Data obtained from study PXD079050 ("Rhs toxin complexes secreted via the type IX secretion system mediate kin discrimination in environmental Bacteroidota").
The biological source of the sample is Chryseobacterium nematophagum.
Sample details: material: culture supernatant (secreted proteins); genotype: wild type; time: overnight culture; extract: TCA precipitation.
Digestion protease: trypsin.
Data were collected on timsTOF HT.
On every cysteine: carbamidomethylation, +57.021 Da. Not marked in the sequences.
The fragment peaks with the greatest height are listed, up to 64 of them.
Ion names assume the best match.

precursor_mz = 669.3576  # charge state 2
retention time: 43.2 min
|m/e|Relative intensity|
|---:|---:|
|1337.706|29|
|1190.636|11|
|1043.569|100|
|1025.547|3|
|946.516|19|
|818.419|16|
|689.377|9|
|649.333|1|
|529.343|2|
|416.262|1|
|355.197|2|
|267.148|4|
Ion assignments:
ion	m/z
y3	416.262
y4	529.343
y5	689.377
y6	818.419
y7	946.516
y8	1043.569
y9	1190.636
b5	649.333
a2	267.148
precursor	1337.706
internal-PKE	355.197
Best hit: FFPKECLQIR (0.99)
Elemental formula: C62H96N16O15S
Calculated monoisotopic mass: 1336.6962 Da
Mass error: +3.3 ppm
Explained intensity: 98%
Cleavages seen: 7 of 9
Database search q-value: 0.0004
Protein: DUF4377 domain-containing protein (D1632_13640, A0A3M7LC77)
Position in protein: 4-13
Organism: Chryseobacterium nematophagum
Specificity: one end was not made by the enzyme
Order not fixed by the main ion series: Q8-R10